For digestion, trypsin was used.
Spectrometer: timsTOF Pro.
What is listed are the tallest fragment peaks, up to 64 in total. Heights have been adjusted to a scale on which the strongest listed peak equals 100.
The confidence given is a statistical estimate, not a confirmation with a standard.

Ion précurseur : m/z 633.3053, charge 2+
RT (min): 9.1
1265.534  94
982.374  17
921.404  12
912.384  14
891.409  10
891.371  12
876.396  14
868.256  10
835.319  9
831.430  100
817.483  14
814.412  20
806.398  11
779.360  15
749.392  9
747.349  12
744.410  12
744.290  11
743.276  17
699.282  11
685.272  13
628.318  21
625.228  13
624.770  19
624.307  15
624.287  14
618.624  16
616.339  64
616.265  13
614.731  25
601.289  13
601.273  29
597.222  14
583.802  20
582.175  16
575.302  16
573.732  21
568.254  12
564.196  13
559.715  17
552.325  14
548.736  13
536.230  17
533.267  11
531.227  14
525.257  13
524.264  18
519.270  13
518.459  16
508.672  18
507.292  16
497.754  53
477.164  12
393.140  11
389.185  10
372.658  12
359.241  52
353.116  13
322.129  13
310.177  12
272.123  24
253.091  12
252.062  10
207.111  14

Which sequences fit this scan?
EAAYSQEQIAR
P(correct): 90%
Could also be: nothing close

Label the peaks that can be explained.
mz,ion
359.241,y3
616.339,y5
744.410,y6
831.430,y7
497.754,y8(2+)
533.267,y9(2+)
272.123,b3
814.412,y7-NH3
524.264,y9-H2O(2+)
624.307,prec-H2O(2+)

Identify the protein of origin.
Regulator of the glycerol channel 1 (RGC1, Q06108), residues 179 to 189.

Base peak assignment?
The peak at m/z 831.430 belongs to y7, i.e. the last 7 residues (SQEQIAR), charge 1+.

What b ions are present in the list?
b3.